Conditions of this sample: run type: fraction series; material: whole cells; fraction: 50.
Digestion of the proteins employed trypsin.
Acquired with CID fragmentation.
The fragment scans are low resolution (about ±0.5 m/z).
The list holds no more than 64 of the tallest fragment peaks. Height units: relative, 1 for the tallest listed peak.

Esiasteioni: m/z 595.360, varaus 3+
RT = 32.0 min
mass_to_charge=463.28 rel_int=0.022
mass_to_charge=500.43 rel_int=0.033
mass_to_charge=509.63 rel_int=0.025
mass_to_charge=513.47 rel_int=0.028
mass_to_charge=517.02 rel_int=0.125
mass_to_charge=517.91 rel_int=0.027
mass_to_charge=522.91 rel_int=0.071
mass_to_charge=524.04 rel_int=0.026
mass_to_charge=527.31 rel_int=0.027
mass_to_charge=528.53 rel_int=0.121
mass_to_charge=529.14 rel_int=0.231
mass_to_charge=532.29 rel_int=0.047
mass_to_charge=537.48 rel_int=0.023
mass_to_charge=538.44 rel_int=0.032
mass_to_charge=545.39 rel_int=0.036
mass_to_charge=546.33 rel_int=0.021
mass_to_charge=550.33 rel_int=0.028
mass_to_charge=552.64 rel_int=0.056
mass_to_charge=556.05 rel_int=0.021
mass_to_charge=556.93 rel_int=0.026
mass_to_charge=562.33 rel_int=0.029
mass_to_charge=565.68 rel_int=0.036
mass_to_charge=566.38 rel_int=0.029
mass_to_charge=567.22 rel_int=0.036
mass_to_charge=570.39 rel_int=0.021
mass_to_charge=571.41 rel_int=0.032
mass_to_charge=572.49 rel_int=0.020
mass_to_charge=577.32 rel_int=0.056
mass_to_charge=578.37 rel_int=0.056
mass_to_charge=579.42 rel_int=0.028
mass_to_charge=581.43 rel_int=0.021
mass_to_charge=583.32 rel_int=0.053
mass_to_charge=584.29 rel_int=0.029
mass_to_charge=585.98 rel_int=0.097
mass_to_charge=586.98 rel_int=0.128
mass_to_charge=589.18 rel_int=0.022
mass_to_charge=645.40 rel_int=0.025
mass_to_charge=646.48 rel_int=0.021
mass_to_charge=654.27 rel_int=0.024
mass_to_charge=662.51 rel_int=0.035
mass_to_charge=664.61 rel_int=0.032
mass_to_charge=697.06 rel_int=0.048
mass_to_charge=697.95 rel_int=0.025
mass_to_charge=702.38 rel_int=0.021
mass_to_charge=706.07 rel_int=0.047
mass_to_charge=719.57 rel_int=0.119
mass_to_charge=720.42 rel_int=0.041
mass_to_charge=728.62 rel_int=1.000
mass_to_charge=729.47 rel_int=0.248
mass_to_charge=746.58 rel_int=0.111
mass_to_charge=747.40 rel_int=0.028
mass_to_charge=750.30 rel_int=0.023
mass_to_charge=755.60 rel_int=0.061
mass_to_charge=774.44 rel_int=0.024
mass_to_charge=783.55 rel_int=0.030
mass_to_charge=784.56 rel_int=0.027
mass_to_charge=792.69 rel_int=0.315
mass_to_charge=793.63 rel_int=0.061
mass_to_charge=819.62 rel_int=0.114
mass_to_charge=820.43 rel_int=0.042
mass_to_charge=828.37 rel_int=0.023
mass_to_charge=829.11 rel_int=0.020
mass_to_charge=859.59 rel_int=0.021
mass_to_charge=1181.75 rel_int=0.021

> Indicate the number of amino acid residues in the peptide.
Number of residues: 16.

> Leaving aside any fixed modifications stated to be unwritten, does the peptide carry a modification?
No, there is none to report.

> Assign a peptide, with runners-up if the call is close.
SIKPLDRDTLLASVKK (confident, 99%)

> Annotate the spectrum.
{"728.62": "y13(2+)", "792.69": "y14(2+)", "529.14": "y14(3+)", "719.57": "y13-H2O(2+)", "819.62": "b15(2+)", "746.58": "b14-H2O(2+)", "532.29": "y5", "645.40": "y6", "859.59": "y8"}

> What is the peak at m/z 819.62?
The ion b15(2+) accounts for m/z 819.62: the first 15 residues (SIKPLDRDTLLASVK), charge 2+.

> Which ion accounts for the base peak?
Ion: y13(2+). m/z: 728.62. Corresponds to the last 13 residues (PLDRDTLLASVKK), charge 2+.